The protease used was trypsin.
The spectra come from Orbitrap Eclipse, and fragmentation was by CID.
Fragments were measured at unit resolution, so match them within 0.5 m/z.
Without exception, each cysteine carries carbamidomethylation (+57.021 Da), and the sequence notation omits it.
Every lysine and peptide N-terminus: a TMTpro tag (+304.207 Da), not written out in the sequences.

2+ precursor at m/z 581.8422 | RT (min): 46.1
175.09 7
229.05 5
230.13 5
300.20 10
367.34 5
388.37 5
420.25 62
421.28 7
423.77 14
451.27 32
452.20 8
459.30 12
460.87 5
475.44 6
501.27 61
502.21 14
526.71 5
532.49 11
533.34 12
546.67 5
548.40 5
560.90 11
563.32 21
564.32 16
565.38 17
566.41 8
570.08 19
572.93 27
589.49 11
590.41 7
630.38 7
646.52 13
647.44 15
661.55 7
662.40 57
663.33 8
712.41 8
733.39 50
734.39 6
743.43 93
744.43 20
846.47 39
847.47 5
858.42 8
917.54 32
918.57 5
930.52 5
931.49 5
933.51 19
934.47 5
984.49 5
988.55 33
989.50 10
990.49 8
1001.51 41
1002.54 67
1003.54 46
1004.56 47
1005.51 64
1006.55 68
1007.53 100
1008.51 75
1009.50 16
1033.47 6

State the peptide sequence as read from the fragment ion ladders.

The precursor, m/z 581.8422 with charge state 2+, has neutral mass 1161.670 Da.

y series | from C-terminus | start H2O + H+ (19.018):
y1 175.09: +156.07 = R
y(n) 501.27: +326.18 = a mass that would fit Y + Y
y(n) 630.38: +129.11 = E
y(n) 743.43: +113.05 = L/I
From: last y ion; to: whole peptide (MH+); difference: 419.25 = D with the terminal +304.21

Reading from the N-terminal end, the b series starts at a proton (1.007):
b1 420.25: +419.24 = D with the terminal +304.21
b2 533.34: +113.09 = L/I
b3 662.40: +129.06 = E
b4 733.39: +70.99 = A
b5 846.47: +113.08 = L/I
b6 917.54: +71.07 = A
b7 988.55: +71.01 = A
Delta (MH+ - H2O - last b): 156.12 = R

Record: peptide DLEAIAAR, matched; mass 1161.668 Da, calculated. These steps cannot tell L from I.

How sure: almost certain
Annotated peaks: y1 = 175.09, y2-NH3 = 229.05, y3-NH3 = 300.20, b1 = 420.25, b1 isotope = 421.28, y5 = 501.27, y5 isotope = 502.21, b2 = 533.34, parent-H2O++ = 572.93, y6 = 630.38, b3 = 662.40, b3 isotope = 663.33, b4 = 733.39, b4 isotope = 734.39, y7 = 743.43, y7 isotope = 744.43, b5 = 846.47, b5 isotope = 847.47, b6 = 917.54, b6 isotope = 918.57, b7 = 988.55, b7 isotope = 989.50